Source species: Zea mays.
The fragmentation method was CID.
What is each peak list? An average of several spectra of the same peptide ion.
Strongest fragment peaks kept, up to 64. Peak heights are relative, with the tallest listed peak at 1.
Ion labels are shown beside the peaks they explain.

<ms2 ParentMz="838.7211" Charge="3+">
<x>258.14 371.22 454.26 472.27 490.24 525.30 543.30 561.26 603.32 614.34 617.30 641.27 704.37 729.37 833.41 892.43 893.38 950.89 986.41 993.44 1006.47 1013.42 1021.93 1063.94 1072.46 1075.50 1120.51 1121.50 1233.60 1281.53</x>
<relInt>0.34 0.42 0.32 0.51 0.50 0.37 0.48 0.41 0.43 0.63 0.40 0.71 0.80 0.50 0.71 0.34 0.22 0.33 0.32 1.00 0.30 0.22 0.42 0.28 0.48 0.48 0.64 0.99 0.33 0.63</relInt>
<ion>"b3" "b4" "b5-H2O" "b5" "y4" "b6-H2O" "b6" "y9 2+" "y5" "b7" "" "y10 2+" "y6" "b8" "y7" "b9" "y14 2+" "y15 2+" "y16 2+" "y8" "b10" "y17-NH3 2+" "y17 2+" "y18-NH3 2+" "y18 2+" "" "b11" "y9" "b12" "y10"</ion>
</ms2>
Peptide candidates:
1. SGLLTAADYNNLC[Carbamidomethyl]QC[Carbamidomethyl]ETLDDIK, probability 99%
Modified residues: carbamidomethylation on C13 and carbamidomethylation on C15; Chemical formula: C104H168N28O40S2; Calculated monoisotopic mass: 2513.1414 Da; Explained intensity: 94%